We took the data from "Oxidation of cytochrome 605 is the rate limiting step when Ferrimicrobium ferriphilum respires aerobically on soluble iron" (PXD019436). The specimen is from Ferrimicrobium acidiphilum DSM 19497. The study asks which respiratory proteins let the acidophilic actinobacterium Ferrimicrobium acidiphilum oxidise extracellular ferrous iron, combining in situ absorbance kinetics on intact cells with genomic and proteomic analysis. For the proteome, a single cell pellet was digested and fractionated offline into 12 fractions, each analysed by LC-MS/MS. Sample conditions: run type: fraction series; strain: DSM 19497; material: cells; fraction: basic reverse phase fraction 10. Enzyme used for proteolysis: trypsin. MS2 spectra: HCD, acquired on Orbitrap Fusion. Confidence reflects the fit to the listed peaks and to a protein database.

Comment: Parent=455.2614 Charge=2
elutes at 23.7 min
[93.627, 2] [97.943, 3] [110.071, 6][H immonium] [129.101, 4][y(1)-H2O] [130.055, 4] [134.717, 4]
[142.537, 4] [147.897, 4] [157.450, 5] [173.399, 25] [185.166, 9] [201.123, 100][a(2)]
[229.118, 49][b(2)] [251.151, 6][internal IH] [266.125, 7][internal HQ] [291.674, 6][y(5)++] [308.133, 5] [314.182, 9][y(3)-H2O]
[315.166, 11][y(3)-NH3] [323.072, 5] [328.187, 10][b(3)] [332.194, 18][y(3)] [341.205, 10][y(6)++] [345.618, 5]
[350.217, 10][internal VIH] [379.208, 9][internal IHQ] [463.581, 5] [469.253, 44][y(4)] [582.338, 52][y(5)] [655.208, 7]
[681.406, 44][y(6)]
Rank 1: DLVIHQGK
Assignment confidence: very likely, 95%
Alternative assignments: -
Precursor mass error: +0.3 ppm
Matched intensity: 82%
Bonds covered: 4 of 7
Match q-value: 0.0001
Protein match: dTDP-glucose 4,6-dehydratase (rffG1, A0A0D8FY04)
Location: 228-235
Measured neutral mass: 908.508 Da
Cleavage: one end was not made by the enzyme